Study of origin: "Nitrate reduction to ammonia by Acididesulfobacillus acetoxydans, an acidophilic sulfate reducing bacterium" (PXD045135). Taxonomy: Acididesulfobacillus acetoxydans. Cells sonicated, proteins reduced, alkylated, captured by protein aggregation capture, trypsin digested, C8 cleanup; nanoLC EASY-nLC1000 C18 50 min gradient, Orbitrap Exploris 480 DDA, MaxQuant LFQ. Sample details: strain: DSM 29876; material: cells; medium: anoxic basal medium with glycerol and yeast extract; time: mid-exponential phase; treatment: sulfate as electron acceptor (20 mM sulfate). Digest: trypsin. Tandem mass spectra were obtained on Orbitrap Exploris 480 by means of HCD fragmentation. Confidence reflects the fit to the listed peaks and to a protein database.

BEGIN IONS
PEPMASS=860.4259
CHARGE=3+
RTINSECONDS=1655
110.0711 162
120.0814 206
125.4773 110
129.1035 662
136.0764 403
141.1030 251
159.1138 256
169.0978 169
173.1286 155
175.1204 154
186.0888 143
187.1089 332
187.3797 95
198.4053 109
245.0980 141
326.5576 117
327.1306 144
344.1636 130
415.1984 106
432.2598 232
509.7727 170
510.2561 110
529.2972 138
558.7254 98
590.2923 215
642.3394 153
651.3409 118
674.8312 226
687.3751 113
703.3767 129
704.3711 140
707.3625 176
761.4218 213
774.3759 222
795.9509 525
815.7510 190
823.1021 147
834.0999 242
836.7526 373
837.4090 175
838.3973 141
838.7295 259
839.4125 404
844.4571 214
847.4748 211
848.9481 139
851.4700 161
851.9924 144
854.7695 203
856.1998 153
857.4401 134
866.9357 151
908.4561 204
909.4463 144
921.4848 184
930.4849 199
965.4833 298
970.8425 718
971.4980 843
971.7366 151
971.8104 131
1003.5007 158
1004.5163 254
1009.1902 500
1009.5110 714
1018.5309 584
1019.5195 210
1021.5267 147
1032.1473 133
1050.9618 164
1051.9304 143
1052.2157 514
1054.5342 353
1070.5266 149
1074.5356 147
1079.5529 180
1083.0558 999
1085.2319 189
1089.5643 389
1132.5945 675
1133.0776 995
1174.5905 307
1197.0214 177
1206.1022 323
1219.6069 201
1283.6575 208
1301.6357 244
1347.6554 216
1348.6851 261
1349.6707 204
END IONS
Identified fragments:
* 175.1204 = y1+
* 687.3751 = y6+
* 921.4848 = y8+
* 1018.5309 = y9+
* 509.7727 = y9++
* 1089.5643 = y10+
* 1301.6357 = y12+
* 651.3409 = y12++
* 848.9481 = y16++
* 930.4849 = y17++
* 1054.5342 = y19++
* 1083.0558 = y20++
* 1132.5945 = y21++
* 1206.1022 = y22++
* 836.7526 = y23+++
* 169.0978 = b2+
* 415.1984 = b4+
* 1283.6575 = y12-H2O+
* 642.3394 = y12-H2O++
* 1074.5356 = y20-NH3++
* 141.1030 = a2+
* 854.7695 = p-NH3+++
* 344.1636 = int PM[+15.9949]V
* 120.0814 = imm(F)
* 136.0764 = imm(Y)
Match: APM[+15.9949]VGTFYRAPAPDAPSFVEVGQR (confidence 90%)
Elemental formula: C116H175N31O34S
Precursor mass error: -3.1 ppm
Bond coverage: 13 of 23
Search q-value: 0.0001
Source protein: Acetyl-CoA carboxylase (DEACI_2500, A0A8S0WGS3)
Position in protein: 556-579
Protein's organism: Acididesulfobacillus acetoxydans
Precursor neutral mass: 2578.256 Da
Order taken from the database: T6-F7, R9-A12, P13-D14, S17-F18, V19-Q23